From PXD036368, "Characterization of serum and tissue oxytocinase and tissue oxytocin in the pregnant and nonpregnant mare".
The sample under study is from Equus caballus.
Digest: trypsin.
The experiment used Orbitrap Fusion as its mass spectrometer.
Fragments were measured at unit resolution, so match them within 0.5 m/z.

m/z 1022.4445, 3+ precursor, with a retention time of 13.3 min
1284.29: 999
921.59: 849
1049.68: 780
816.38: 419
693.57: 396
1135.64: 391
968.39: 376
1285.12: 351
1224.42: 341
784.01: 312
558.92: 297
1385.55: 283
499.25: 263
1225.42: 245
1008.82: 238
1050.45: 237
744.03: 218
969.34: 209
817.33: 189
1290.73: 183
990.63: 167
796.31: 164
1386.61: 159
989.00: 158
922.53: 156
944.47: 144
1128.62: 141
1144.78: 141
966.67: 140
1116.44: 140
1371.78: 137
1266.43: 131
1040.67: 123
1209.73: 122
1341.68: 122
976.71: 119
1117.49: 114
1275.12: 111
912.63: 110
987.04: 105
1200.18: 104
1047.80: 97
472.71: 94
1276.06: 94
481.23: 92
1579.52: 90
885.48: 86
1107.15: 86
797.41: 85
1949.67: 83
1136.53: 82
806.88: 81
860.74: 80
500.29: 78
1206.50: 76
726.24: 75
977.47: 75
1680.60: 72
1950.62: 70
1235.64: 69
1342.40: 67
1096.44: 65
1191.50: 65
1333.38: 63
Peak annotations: 1284.29 -> y25²⁺, 921.59 -> y17²⁺, 1049.68 -> y20²⁺, 816.38 -> y7, 693.57 -> y13²⁺, 1135.64 -> y22²⁺, 968.39 -> b10, 1224.42 -> b13, 558.92 -> y10²⁺, 1385.55 -> y13, 499.25 -> b5, 1225.42 -> b13 iso1, 744.03 -> y14²⁺, 969.34 -> b10 iso1, 817.33 -> y7 iso1, 796.31 -> b8, 1386.61 -> y13 iso1, 944.47 -> y8, 966.67 -> y28³⁺ or b20-H2O²⁺, 1116.44 -> y10, 1040.67 -> y20-H2O²⁺, 1341.68 -> y26²⁺, 1117.49 -> y10 iso1, 1275.12 -> y25-H2O²⁺, 912.63 -> y17-H2O²⁺, 1200.18 -> y23²⁺, 472.71 -> y8²⁺, 481.23 -> b5-H2O, 1579.52 -> b16, 1107.15 -> y21²⁺, 797.41 -> b8 iso1, 1949.67 -> b20, 500.29 -> b5 iso1, 1206.50 -> b13-H2O, 726.24 -> b15²⁺, 1680.60 -> b17, 1950.62 -> b20 iso1, 1235.64 -> y24²⁺, 1096.44 -> b12
Candidates:
1. [-17.0265]-QGSKDPAEGDGAQPEETPGDGDKPEETQGR | 99%
Elemental formula: C123H189N37O55; Calculated monoisotopic mass: 3064.3130 Da; Cleavages seen: 15 of 29; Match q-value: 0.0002; From protein: Neutral alpha-glucosidase AB (GANAB, F7C4H8); Species: Equus caballus